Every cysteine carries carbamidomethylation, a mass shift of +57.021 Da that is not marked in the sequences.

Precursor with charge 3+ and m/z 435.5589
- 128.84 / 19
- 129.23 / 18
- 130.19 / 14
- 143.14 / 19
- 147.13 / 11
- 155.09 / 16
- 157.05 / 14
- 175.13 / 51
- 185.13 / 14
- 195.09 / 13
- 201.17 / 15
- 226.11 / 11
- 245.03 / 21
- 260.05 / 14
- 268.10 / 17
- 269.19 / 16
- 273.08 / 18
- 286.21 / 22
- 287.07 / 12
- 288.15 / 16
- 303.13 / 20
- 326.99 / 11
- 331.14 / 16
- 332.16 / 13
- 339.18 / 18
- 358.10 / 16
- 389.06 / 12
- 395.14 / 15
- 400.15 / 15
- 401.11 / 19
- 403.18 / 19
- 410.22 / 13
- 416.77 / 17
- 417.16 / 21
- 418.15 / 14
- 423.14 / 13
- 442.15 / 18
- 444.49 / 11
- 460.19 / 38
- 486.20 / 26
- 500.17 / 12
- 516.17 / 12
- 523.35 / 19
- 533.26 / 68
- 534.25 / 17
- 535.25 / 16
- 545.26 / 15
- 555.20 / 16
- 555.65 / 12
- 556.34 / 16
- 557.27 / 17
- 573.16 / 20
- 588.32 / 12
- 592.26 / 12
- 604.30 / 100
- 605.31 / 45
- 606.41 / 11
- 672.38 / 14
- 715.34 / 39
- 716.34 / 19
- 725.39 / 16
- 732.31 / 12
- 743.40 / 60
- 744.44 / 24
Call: SKDELQAVMQR - 99%
Modifications: none
Chemical formula: C53H93N17O19S
Calculated mass: 1303.6554 Da
Share of listed intensity explained: 39%
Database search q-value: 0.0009
Species: Trichodesmium erythraeum
Peak identities: 175.13 y1, 303.13 y2 or a3, 331.14 b3, 417.16 y3-NH3, 423.14 y7++, 442.15 b4-H2O, 460.19 b4, 533.26 y4, 534.25 y4 isotope, 545.26 y9++, 573.16 b5, 604.30 y5, 605.31 y5 isotope, 715.34 y6-NH3, 716.34 y6-NH3 isotope, 732.31 y6

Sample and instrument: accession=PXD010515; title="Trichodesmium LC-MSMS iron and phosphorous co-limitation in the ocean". The sample is from Trichodesmium erythraeum IMS101. Experimental condition: strain: IMS101. Protease for the digest: trypsin. Mass spectrometer: Orbitrap Fusion. Fragment m/z values are accurate only to about 0.5.